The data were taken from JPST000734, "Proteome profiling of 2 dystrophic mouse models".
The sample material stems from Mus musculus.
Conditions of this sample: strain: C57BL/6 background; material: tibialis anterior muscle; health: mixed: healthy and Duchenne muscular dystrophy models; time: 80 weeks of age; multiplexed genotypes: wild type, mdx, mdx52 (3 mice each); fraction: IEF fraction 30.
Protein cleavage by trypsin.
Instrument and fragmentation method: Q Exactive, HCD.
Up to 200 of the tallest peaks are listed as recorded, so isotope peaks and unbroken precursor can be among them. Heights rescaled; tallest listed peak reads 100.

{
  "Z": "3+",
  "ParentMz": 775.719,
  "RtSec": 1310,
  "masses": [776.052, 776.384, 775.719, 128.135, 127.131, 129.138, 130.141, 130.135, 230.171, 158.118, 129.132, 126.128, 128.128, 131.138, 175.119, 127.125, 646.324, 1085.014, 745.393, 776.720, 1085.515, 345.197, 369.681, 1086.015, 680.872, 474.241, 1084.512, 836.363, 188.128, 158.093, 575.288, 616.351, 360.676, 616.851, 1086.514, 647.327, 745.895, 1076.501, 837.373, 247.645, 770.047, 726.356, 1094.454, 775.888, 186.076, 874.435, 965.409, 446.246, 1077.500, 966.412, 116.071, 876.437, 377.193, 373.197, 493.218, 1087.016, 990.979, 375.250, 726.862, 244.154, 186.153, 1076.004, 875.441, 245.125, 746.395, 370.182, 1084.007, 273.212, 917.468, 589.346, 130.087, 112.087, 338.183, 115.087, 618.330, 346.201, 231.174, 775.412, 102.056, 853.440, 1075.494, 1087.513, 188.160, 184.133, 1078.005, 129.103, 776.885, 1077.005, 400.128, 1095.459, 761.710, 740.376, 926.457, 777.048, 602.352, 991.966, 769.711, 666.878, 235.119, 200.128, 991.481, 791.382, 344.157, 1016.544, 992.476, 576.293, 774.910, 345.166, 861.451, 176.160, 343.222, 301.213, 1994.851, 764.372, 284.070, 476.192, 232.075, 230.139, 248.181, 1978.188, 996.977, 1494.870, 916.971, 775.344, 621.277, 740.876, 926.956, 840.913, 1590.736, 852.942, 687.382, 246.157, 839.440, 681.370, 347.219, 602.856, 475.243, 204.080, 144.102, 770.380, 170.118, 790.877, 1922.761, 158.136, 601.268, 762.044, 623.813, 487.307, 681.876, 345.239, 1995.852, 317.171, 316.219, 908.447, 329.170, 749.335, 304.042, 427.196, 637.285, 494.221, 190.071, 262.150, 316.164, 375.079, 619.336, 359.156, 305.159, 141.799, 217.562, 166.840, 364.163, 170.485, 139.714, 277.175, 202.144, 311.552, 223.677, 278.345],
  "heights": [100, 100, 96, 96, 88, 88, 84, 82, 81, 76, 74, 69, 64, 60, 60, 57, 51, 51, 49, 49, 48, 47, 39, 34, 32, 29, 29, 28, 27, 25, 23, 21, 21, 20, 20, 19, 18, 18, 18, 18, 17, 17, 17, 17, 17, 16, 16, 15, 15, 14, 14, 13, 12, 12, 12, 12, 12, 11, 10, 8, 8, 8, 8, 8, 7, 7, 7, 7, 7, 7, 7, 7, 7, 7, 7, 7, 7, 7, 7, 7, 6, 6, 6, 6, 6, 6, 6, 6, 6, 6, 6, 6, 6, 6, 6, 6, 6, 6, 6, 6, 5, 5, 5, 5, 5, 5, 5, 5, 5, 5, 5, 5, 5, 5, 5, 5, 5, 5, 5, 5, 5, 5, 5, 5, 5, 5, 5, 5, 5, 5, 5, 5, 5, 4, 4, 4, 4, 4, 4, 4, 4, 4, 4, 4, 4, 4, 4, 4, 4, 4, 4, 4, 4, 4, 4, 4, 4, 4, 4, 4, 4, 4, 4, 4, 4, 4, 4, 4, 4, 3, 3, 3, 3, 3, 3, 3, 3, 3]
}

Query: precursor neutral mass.
Evaluating 3 × (m/z − 1.00728) gives 2324.135 Da.

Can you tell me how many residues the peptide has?
Number of residues: 16.

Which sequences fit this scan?
[TMT6plex]-DETAVEK[TMT6plex]EESQQC[Carbamidomethyl]ASR (prob. 0.99)

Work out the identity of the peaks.
ion	m/z
p 3+ iso1	776.052
p 3+ iso2	776.384
p 3+	775.719
reporter	128.135
reporter	127.131
reporter	129.138
reporter	130.141
reporter	130.135
cleaved tag	230.171
reporter	129.132
reporter	126.128
reporter	128.128
reporter	131.138
y1	175.119
reporter	127.125
b4	646.324
b5	745.393
p 3+ iso3	776.720
b1	345.197
b8 2+	680.872
b2	474.241
y7	836.363
y1-NH3	158.093
b3	575.288
b7 2+	616.351
b7 2+ iso1	616.851
b4 iso1	647.327
y7 iso1	837.373
p-NH3 3+	770.047
y10 2+	726.356
y9	1094.454
b6	874.435
y8	965.409
a2	446.246
y8 iso1	966.412
y4	493.218
y15 2+	990.979
y10 2+ iso1	726.862
b6 iso1	875.441
y2-NH3	245.125
b5 iso1	746.395
b12 2+ iso1	917.468
imm. R-NH3	112.087
a4	618.330
b1 iso1	346.201
cleaved tag iso1	231.174
imm. E	102.056
b11 2+ iso1	853.440
y9 iso1	1095.459
y14 2+	926.457
p-H2O 3+	769.711
y15 2+ iso1	991.481
y11 2+ iso1	791.382
SQQ internal	344.157
b3 iso1	576.293
y4-NH3	476.192
C[Carbamidomethyl]A internal	232.075
b13 2+	996.977
b12 2+	916.971
y5	621.277
y14 2+ iso1	926.956
b11 2+	852.942
b8 2+ iso1	681.370
b2 iso1	475.243
C[Carbamidomethyl]A-CO internal	204.080
p-NH3 3+ iso1	770.380
y11 2+	790.877
EK[TMT6plex] internal	487.307
b8 2+ iso2	681.876
b12-NH3 2+	908.447
y6	749.335
y4 iso1	494.221
y2	262.150
y3-NH3	316.164
a4 iso1	619.336